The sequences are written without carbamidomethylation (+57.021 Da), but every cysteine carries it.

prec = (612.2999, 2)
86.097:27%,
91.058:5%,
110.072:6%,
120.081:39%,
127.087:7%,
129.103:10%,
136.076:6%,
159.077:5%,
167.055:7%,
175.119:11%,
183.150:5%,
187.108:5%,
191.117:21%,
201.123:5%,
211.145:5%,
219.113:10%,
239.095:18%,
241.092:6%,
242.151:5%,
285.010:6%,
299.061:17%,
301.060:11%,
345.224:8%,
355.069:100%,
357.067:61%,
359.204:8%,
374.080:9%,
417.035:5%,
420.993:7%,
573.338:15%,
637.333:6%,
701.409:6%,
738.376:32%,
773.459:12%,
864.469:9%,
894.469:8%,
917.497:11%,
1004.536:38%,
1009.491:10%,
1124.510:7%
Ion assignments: immonium L/I 86.097, immonium Y 136.076, y1 175.119, a2 187.108, y3 345.224, y5 637.333, y6 738.376, y8 894.469, y9 1009.491, y10 1124.510
Sequence: VDDGVTYEGLR (very strong, 99%)
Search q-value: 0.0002

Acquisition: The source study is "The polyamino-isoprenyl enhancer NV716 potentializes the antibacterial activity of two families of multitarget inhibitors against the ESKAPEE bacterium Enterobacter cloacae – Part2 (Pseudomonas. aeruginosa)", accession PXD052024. The sample comes from Pseudomonas aeruginosa BWHPSA046. Lysate (1 mg/mL) incubated with CyC32yne 200 µM or DMSO overnight; click reaction with desthiobiotin-PEG3-azide; acetone precipitation; streptavidin enrichment; in-gel trypsin digestion; nanoLC-MS/MS on Q Exactive Plus (HCD). Sample details: strain: PAO1; material: total cell lysate; extract: streptavidin enrichment of desthiobiotin-clicked proteins. Protease used: trypsin. The spectra were recorded on Q Exactive Plus. Multiply charged fragments may be listed at their singly charged m/z, since the data were charge-deconvoluted.